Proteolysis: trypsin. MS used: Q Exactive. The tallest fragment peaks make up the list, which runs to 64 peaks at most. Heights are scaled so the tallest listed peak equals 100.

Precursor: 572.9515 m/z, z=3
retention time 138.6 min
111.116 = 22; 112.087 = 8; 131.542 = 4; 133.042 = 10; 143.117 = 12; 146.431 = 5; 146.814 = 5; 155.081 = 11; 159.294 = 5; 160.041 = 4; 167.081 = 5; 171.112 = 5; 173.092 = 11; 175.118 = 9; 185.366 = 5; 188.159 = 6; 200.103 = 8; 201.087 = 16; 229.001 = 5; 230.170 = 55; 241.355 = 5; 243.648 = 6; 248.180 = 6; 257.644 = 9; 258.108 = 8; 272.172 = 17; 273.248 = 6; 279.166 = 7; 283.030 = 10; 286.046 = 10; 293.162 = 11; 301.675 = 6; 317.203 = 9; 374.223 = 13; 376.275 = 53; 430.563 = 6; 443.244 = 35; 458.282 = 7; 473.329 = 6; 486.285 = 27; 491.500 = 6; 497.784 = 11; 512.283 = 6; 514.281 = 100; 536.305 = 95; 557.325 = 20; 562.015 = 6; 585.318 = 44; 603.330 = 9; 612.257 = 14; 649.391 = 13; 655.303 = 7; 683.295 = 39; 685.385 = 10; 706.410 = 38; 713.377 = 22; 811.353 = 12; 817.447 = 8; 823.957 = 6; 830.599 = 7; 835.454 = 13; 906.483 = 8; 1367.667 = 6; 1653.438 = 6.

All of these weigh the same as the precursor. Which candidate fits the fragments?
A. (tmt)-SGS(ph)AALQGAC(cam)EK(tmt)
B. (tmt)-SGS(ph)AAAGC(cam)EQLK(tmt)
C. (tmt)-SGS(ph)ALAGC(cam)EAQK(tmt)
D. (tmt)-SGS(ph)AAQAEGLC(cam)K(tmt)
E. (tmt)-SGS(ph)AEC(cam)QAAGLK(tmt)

(tmt)-SGS(ph)AAQAEGLC(cam)K(tmt), option D.

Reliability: 99%
Matched peaks: 133.042 = imm. C(cam), 143.117 = int(GL-CO), 171.112 = int(GL), 173.092 = int(AE-CO), 200.103 = int(AQ), 201.087 = int(AE), 230.170 = tag ion, 258.108 = int(AEG), 317.203 = b(1), 374.223 = b(2), 376.275 = y(1), 443.244 = b(3)-H3PO4, 514.281 = b(4)-H3PO4, 536.305 = y(2), 585.318 = b(5)-H3PO4, 612.257 = b(4), 649.391 = y(3), 655.303 = a(5), 683.295 = b(5), 706.410 = y(4), 713.377 = b(6)-H3PO4, 811.353 = b(6), 817.447 = y(5)-H2O, 835.454 = y(5), 906.483 = y(6)